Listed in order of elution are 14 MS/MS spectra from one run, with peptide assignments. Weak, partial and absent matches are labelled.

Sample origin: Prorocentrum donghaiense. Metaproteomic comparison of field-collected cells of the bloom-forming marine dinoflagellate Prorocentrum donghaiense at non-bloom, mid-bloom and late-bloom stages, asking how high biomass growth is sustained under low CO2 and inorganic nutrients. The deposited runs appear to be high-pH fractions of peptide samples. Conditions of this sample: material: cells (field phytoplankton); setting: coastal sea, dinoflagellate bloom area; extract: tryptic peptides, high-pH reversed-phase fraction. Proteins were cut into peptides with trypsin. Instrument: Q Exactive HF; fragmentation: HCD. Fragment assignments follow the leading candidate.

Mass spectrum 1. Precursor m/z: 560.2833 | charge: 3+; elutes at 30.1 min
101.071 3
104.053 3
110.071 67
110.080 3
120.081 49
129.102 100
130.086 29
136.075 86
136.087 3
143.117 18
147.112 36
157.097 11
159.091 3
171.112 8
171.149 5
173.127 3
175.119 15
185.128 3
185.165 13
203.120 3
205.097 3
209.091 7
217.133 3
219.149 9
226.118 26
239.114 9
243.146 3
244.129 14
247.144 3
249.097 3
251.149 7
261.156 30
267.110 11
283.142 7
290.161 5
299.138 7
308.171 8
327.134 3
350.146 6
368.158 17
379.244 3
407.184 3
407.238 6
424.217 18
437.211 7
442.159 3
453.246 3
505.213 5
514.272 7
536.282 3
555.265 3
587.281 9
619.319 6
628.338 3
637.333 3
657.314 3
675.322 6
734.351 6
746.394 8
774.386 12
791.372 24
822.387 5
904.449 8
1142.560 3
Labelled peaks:
y1: 147.112
y2: 261.156
y3: 424.217
y4: 587.281
y5: 734.351
y6: 791.372
y7: 904.449
y9: 1142.560
b2: 157.097
b4: 407.238
b5: 536.282
b6: 637.333
b7: 774.386
y1-17: 130.086
y2-18: 243.146
y2-17: 244.129
b6-18: 619.319
a2: 129.102
a4: 379.244
a7: 746.394
int(GI-28): 143.117
int(GI): 171.112
int(GF): 205.097
int(TH): 239.114
int(HE-18): 249.097
int(IH): 251.149
int(HE): 267.110
int(YY-28): 299.138
int(GIH): 308.171
int(YY): 327.134
int(HET-18): 350.146
int(HET): 368.158
int(GIHE): 437.211
int(HETH): 505.213
imm(H): 110.071
imm(F): 120.081
imm(Y): 136.075
Ranking:
1) VGIHETHLGFYYNK picked at isotope +1 (0.99)
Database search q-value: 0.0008

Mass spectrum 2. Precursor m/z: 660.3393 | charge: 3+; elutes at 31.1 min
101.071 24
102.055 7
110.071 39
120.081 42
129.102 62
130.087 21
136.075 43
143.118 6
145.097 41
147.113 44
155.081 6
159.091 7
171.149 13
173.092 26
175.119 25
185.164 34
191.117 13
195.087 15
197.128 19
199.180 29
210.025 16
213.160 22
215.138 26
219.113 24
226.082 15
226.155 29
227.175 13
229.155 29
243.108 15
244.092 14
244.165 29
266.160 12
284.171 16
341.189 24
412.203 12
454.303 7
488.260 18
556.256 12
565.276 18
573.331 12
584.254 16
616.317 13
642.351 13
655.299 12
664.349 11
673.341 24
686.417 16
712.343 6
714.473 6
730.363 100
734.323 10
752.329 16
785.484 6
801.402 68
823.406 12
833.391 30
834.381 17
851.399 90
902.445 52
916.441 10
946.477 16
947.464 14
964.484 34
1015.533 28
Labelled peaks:
y1: 147.113
y2: 284.171
y3: 341.189
y4: 488.260
y6: 616.317
y7: 673.341
y8: 730.363
y9: 801.402
y10: 902.445
y11: 1015.533
b2: 244.092
b7: 752.329
b8: 851.399
b9: 964.484
y1-18: 129.102
y1-17: 130.087
y2-18: 266.160
b2-18: 226.082
b7-18: 734.323
b8-18: 833.391
b9-18: 946.477
b9-17: 947.464
a1: 102.055
a8: 823.406
int(TA-28): 145.097
int(TA-18): 155.081
int(TA): 173.092
int(VI-28): 185.164
int(AF-28): 191.117
int(GH): 195.087
int(LT-18): 197.128
int(IL-28): 199.180
int(VI): 213.160
int(LT): 215.138
int(AF): 219.113
int(IL): 227.175
int(AGGG): 243.108
imm(H): 110.071
imm(F): 120.081
Ranking:
1) ENLGHSNVILTAGGGAFGHK (0.99)
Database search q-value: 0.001 | Specificity: one end was not made by the enzyme

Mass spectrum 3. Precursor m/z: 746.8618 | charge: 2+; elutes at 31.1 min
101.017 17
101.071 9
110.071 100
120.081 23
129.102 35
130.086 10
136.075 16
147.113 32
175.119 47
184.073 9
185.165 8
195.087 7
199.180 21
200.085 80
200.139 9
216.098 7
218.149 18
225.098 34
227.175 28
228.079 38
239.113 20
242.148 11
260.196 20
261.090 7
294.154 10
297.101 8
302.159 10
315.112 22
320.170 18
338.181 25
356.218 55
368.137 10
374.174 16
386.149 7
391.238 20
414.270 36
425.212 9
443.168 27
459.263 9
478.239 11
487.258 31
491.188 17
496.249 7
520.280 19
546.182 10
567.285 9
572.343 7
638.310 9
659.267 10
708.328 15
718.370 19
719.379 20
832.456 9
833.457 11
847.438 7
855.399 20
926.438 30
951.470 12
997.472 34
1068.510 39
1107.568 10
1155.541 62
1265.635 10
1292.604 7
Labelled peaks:
y1: 175.119
y5: 708.328
y6: 855.399
y7: 926.438
y8: 997.472
y9: 1068.510
y10: 1155.541
y11: 1292.604
b3: 338.181
b4: 425.212
b5: 496.249
b6: 567.285
y3-17: 491.188
b3-18: 320.170
b5-18: 478.239
imm(H): 110.071
imm(F): 120.081
Ranking:
1) VTHSAAAFTVW[Dioxidation]DR (0.85)
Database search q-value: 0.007

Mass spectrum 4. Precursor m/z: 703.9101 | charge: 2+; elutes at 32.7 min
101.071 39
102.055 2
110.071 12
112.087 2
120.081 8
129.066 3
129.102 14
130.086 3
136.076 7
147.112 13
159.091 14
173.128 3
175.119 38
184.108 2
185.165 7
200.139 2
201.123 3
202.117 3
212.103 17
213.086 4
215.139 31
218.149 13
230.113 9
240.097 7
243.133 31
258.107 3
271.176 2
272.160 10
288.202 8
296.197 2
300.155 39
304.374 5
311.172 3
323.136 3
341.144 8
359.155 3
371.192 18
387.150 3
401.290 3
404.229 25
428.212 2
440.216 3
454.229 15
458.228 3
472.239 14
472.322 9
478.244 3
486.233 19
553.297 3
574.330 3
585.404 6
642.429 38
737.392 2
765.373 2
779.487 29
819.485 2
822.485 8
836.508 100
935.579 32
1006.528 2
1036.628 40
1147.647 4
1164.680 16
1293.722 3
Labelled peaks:
y1: 175.119
y2: 288.202
y3: 401.290
y4: 472.322
y5: 585.404
y6: 642.429
y7: 779.487
y8: 836.508
y9: 935.579
y10: 1036.628
y11: 1164.680
y12: 1293.722
b2: 243.133
b3: 371.192
b4: 472.239
b10: 1006.528
y2-17: 271.176
y8-17: 819.485
y11-17: 1147.647
y11-17^2+: 574.330
b4-18: 454.229
b5-18: 553.297
a2: 215.139
int(TV-28): 173.128
int(TV): 201.123
int(QT-28): 202.117
int(QT-18): 212.103
int(QT): 230.113
int(EQ-18): 240.097
int(EQ): 258.107
int(EQT-18): 341.144
int(EQT): 359.155
imm(Q): 101.071
imm(E): 102.055
imm(H): 110.071
imm(R-17): 112.087
Ranking:
1) IEQTVGHGLAILR (0.75)

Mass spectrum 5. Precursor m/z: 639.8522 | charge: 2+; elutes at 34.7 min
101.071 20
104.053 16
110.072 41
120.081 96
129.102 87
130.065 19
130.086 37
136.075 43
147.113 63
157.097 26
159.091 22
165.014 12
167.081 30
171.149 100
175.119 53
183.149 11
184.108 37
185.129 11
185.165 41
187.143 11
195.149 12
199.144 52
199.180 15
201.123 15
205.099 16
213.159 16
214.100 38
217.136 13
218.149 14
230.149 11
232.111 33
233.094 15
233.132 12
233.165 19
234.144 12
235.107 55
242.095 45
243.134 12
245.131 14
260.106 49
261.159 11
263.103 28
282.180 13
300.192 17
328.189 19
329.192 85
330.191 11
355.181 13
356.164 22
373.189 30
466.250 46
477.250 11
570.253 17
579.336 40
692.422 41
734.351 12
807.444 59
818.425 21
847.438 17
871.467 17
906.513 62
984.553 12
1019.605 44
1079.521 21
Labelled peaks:
y1: 147.113
b2: 263.103
b7: 871.467
b8: 984.553
y1-18: 129.102
y1-17: 130.086
y2-64: 230.149
a2: 235.107
imm(M): 104.053
imm(F): 120.081
Ranking:
1) DFLLRPELM[Oxidation]K picked at isotope +1 (0.60)

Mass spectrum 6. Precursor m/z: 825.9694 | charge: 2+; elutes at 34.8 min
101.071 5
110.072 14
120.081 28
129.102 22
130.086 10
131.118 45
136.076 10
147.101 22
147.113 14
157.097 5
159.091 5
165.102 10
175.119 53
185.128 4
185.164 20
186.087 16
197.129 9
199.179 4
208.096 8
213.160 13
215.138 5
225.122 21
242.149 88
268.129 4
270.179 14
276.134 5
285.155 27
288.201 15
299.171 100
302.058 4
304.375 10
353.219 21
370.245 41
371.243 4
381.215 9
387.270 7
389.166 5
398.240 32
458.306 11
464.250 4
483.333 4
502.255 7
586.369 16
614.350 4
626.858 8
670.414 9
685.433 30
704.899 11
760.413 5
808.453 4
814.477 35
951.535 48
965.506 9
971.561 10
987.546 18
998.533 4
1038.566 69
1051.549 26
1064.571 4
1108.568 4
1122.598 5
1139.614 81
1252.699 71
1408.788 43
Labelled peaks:
y1: 175.119
y2: 288.201
y3: 387.270
y4: 458.306
y5: 586.369
y6: 685.433
y7: 814.477
y8: 951.535
y9: 1038.566
y10: 1139.614
y11: 1252.699
y11^2+: 626.858
y13: 1408.788
y13^2+: 704.899
b2: 242.149
b3: 299.171
b4: 398.240
b9: 965.506
b10: 1064.571
y3-17: 370.245
y10-17: 1122.598
y14-17^2+: 760.413
b2-17: 225.122
b4-17: 381.215
int(GV-28): 129.102
int(GV): 157.097
int(VL-28): 185.164
int(QG): 186.087
int(LT-18): 197.129
int(VL): 213.160
int(LT): 215.138
int(GVL): 270.179
int(QGV): 285.155
imm(Q): 101.071
imm(H): 110.072
Ranking:
1) LQGVLTSHEVQAVLR picked at isotope +1 (0.99)
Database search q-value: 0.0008

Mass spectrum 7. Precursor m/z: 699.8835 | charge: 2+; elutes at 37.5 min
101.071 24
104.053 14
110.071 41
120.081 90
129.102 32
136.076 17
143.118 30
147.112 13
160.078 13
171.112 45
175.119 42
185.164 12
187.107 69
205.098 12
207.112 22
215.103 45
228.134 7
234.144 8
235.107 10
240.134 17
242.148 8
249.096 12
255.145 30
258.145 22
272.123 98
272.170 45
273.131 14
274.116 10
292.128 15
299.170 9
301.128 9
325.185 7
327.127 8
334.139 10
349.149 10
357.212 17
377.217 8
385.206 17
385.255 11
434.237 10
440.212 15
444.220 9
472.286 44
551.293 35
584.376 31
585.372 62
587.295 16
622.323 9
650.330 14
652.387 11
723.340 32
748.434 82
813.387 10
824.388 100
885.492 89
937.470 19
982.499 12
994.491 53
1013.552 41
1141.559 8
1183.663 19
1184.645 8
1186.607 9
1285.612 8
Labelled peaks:
y1: 175.119
y2: 272.170
y3: 385.255
y4: 472.286
y5: 585.372
y6: 748.434
y7: 885.492
y8: 1013.552
y10: 1183.663
b2: 215.103
b3: 272.123
b4: 385.206
b6: 650.330
b7: 813.387
y2-17: 255.145
a2: 187.107
a4: 357.212
int(GL-28): 143.118
int(GL): 171.112
int(LQ): 242.148
int(GLQ): 299.170
int(HY): 301.128
imm(Q): 101.071
imm(H): 110.071
imm(Y): 136.076
Ranking:
1) DVGLQHYISLPR picked at isotope +1 (0.99)
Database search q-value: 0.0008

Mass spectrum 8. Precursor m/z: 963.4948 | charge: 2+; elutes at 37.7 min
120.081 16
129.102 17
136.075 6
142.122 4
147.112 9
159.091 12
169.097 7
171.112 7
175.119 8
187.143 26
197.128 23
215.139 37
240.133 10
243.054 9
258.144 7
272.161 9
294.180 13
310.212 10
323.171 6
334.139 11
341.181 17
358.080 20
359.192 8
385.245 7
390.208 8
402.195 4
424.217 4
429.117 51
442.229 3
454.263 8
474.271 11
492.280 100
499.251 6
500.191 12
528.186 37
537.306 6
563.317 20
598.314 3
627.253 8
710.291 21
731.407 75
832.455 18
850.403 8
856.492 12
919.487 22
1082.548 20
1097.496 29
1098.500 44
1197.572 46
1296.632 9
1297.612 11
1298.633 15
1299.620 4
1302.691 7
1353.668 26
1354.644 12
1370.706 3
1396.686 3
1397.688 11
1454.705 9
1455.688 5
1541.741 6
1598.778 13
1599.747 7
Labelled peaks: no assignments
Ranking: not identified

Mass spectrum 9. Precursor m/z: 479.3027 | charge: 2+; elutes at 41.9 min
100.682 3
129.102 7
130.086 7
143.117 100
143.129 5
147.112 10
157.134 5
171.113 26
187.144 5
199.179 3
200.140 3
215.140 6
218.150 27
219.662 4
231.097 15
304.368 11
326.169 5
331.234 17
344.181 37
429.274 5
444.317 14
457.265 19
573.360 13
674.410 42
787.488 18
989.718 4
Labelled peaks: no assignments
Ranking: unassigned

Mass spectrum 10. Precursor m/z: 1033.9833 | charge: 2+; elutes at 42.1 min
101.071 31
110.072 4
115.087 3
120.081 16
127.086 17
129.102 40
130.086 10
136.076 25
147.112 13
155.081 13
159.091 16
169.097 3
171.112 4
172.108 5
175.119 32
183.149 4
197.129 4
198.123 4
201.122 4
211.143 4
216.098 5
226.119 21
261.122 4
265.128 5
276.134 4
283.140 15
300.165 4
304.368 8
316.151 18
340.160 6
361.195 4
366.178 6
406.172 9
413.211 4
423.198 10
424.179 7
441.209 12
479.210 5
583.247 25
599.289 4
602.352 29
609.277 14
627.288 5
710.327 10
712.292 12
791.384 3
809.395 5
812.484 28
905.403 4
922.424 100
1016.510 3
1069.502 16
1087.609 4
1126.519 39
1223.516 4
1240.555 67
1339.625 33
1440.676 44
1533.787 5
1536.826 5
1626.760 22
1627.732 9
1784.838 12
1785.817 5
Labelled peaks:
y1: 175.119
y5: 583.247
y6: 712.292
y8: 922.424
y9: 1069.502
y10: 1126.519
y11: 1240.555
y12: 1339.625
y13: 1440.676
y14: 1626.760
y16: 1784.838
b2: 155.081
b3: 283.140
b4: 340.160
b5: 441.209
b6: 627.288
y8-17: 905.403
b3-18: 265.128
b5-18: 423.198
b5-17: 424.179
b6-18: 609.277
b7-18: 710.327
b8-18: 809.395
a2: 127.086
a5: 413.211
a6: 599.289
int(PI-28): 183.149
int(PQ-28): 198.123
int(TV): 201.122
int(PI): 211.143
int(PQ): 226.119
imm(Q): 101.071
imm(F): 120.081
imm(W): 159.091
Ranking:
1) GPQGTWTVNGFPIESM[Dioxidation]ASR (0.85)
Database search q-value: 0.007

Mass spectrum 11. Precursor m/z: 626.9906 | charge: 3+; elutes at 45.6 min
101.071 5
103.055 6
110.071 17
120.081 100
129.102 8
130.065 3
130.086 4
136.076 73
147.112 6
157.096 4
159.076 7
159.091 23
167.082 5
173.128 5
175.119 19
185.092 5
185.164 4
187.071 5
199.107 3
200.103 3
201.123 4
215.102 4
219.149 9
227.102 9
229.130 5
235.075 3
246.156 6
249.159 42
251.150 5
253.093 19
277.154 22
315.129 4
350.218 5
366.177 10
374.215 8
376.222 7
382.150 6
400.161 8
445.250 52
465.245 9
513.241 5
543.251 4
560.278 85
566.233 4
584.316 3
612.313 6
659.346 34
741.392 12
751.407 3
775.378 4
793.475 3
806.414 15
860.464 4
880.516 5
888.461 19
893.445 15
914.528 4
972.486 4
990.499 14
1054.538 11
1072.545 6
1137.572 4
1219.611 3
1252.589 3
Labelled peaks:
y1: 175.119
y2: 246.156
y3: 374.215
y4: 445.250
y5: 560.278
y6: 659.346
y7: 806.414
y8: 893.445
y9: 990.499
y10: 1137.572
y11: 1252.589
b2: 277.154
b3: 376.222
b6: 741.392
b7: 888.461
b9: 1072.545
b10: 1219.611
y2-17: 229.130
y5-17: 543.251
y9-18: 972.486
b9-18: 1054.538
a2: 249.159
a7: 860.464
int(PS-28): 157.096
int(DA-28): 159.076
int(PS-18): 167.082
int(PS): 185.092
int(DA): 187.071
int(AQ): 200.103
int(VD): 215.102
int(IH): 251.150
int(HD): 253.093
int(DAQ): 315.129
int(VIH): 350.218
int(IHD): 366.177
int(HDF): 400.161
int(VIHD): 465.245
imm(Q): 101.071
imm(H): 110.071
imm(F): 120.081
imm(Y): 136.076
Ranking:
1) YLVIHDFPSFVDAQAR picked at isotope +1 (0.99)
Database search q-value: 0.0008

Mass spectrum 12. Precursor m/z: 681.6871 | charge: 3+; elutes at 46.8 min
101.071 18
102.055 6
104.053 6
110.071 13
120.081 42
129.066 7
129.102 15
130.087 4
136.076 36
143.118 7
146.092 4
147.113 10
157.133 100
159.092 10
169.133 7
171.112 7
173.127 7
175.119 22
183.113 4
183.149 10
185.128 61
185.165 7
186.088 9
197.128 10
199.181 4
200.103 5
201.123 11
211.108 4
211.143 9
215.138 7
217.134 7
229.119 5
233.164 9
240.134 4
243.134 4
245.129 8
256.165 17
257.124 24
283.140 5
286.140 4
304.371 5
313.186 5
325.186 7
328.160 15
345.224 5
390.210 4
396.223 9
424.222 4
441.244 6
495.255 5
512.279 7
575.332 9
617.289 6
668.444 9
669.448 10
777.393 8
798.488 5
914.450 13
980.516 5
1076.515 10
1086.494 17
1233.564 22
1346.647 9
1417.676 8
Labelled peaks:
y1: 175.119
y3: 345.224
y5: 575.332
y7: 777.393
y8: 914.450
y10: 1086.494
y11: 1233.564
y11^2+: 617.289
y12: 1346.647
y13: 1417.676
b2: 185.128
b3: 256.165
b4: 313.186
b5: 441.244
b6: 512.279
b5-17: 424.222
b6-17: 495.255
a2: 157.133
int(AG): 129.066
int(AV-28): 143.118
int(AV): 171.112
int(GQ): 186.088
int(QA): 200.103
int(AGQ): 257.124
int(AGQA): 328.160
imm(Q): 101.071
imm(M): 104.053
imm(H): 110.071
imm(F): 120.081
Ranking:
1) AIAGQALAIFGDHSDVMAVR picked at isotope +1 (0.99)
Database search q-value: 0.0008

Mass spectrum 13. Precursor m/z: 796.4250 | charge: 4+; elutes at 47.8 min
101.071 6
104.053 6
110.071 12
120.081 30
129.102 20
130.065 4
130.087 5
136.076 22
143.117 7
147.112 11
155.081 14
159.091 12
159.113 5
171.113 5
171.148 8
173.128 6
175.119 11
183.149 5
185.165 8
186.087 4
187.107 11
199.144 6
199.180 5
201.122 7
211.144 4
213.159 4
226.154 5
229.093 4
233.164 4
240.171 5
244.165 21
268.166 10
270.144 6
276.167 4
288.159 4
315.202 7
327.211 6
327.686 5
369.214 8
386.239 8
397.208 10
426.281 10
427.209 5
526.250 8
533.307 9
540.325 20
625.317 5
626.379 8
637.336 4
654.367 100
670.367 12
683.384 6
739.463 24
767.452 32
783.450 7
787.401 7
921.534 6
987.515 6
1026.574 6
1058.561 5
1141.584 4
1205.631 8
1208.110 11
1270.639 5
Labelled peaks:
y1: 147.112
y2: 244.165
y3: 315.202
y4: 386.239
y5: 533.307
y6: 670.367
y7: 783.450
y10: 1026.574
y12: 1270.639
y22^2+: 1208.110
b3: 327.211
b4: 426.281
b5: 540.325
b6: 654.367
b6^2+: 327.686
b7: 767.452
b9: 921.534
y1-18: 129.102
y1-17: 130.087
y2-18: 226.154
y4-17: 369.214
b6-17: 637.336
int(LG-28): 143.117
int(PG): 155.081
int(SV-28): 159.113
int(LG): 171.113
int(IP-28): 183.149
int(VI-28): 185.165
int(SV): 187.107
int(IP): 211.144
int(VI): 213.159
int(NN): 229.093
int(IPG): 268.166
int(PGIE): 397.208
int(HFAA): 427.209
int(PGIEE): 526.250
int(PGIEEV): 625.317
imm(M): 104.053
imm(H): 110.071
imm(F): 120.081
Ranking:
1) RLGVNNIPGIEEVNMFKEDGSVIHFAAPK picked at isotope +1 (0.90)
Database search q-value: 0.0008

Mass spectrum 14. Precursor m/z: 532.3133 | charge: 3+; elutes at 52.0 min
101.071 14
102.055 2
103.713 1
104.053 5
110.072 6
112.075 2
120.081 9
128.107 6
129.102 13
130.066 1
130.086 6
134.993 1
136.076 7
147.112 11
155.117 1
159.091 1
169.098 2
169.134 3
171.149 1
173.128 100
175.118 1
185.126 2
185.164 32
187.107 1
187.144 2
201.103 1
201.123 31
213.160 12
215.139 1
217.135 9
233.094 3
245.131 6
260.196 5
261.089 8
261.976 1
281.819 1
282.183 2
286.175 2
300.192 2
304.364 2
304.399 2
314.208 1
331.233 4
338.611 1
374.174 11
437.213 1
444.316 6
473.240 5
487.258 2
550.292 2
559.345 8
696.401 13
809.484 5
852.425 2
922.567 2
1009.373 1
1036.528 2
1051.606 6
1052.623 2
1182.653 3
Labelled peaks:
y1: 147.112
y2: 260.196
y3: 331.233
y4: 444.316
y5: 559.345
y6: 696.401
y7: 809.484
y8: 922.567
y9: 1051.606
y10: 1182.653
b2: 201.123
b3: 300.192
y1-18: 129.102
y1-17: 130.086
y3-17: 314.208
b3-18: 282.183
a2: 173.128
int(IA): 185.126
int(VI-28): 185.164
int(VI): 213.160
int(IM-28): 217.135
int(ME-28): 233.094
int(IM): 245.131
int(ME): 261.089
int(IME): 374.174
int(HN[Deamidated]IA): 437.213
int(VIME): 473.240
int(IMEL): 487.258
imm(E): 102.055
imm(M): 104.053
imm(H): 110.072
Ranking:
1) TVVIMELIHN[Deamidated]IALK (0.99)
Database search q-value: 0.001